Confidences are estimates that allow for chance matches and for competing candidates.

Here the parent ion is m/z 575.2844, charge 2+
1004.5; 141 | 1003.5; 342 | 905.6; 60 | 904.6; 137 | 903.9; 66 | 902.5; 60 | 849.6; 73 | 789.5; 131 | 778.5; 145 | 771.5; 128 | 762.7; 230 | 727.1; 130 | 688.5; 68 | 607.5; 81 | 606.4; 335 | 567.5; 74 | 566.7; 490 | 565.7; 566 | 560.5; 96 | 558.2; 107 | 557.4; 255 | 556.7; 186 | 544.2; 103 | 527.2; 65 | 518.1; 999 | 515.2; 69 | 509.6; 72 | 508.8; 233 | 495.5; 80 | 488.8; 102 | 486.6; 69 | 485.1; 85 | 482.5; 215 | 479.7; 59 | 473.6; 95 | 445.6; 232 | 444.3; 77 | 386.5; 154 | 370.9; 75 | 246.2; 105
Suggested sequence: DANAGDRGFVK
Estimated probability: 99%
Modifications: none | Matched intensity: 45% | Cleavages seen: 7 of 10 | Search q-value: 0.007 | Neutral mass: 1148.554 Da
Fragment matches: 518.1 (y10^2+), 1003.5 (b10), 606.4 (y5), 508.8 (y10-H2O^2+), 482.5 (y9^2+), 778.5 (y7), 1004.5 (b10 13C), 904.6 (b9), 246.2 (y2), 544.2 (b6), 607.5 (y5 13C), 849.6 (y8), 527.2 (b6-NH3), 905.6 (b9 13C)

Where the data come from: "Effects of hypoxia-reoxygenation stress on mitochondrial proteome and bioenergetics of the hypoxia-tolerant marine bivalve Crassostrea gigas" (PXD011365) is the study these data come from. Origin (species): Magallana gigas. Protease used: trypsin. Spectra were acquired by CID fragmentation. Expect fragment mass errors of up to 0.5 m/z.